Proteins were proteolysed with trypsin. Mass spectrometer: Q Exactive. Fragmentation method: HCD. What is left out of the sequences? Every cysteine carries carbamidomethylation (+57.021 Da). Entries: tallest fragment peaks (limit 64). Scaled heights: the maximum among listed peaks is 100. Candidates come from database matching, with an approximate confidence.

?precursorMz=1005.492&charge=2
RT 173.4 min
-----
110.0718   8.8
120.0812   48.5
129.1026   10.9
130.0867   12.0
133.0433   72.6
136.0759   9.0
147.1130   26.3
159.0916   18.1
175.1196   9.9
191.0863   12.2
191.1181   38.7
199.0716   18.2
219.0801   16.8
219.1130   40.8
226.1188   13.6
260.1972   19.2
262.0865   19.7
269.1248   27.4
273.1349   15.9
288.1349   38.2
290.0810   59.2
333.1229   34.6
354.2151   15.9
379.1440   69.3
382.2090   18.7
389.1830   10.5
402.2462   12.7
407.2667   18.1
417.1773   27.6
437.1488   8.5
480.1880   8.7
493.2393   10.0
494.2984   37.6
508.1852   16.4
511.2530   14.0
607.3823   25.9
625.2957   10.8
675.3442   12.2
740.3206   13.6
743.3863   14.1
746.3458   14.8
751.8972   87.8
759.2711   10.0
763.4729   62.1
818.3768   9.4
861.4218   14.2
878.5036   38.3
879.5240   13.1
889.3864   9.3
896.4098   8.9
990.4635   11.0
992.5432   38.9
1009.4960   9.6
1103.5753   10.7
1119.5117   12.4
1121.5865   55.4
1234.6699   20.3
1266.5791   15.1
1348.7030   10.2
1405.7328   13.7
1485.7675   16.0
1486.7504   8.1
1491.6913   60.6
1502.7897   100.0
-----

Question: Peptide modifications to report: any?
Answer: Yes, report deamidation on N11.

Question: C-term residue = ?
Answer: Lysine, symbol K.

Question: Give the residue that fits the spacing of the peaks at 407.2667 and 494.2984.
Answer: A residue mass of 87.0320, that of serine (S), matches the observed gap of 87.0317.

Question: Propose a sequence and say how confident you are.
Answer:
#1 AFCEPGNIENN(deam)GVLSFIK, probability 90%

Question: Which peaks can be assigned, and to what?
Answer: y1 = 147.1130 | y2 = 260.1972 | y3 = 407.2667 | y4 = 494.2984 | y5 = 607.3823 | y7 = 763.4729 | y8 = 878.5036 | y9 = 992.5432 | y10 = 1121.5865 | y11 = 1234.6699 | y12 = 1348.7030 | y13 = 1405.7328 | y14 = 1502.7897 | y14^2+ = 751.8972 | b2 = 219.1130 | b3 = 379.1440 | b4 = 508.1852 | b8 = 889.3864 | y1-18 = 129.1026 | y1-17 = 130.0867 | y10-18 = 1103.5753 | y14-17 = 1485.7675 | y14-17^2+ = 743.3863 | b7-17 = 759.2711 | a2 = 191.1181 | internal CE-28 = 262.0865 | internal PGN = 269.1248 | internal CE = 290.0810 | internal PGNI = 382.2090 | internal FCE = 437.1488 | internal PGNIE = 511.2530 | internal PGNIEN = 625.2957 | Imm-F = 120.0812 | Imm-C(cam) = 133.0433

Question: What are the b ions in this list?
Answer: b2, b3, b4 and b8.

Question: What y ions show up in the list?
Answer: y1, y2, y3, y4, y5, y7, y8, y9, y10, y11, y12, y13 and y14.

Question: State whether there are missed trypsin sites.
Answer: No missed cleavages.

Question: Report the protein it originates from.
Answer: Tyrosine--tRNA ligase, cytoplasmic (YARS1, Q5ZJ08, Gallus gallus), residues 248 to 265 (other genes whose proteins hold it: 1).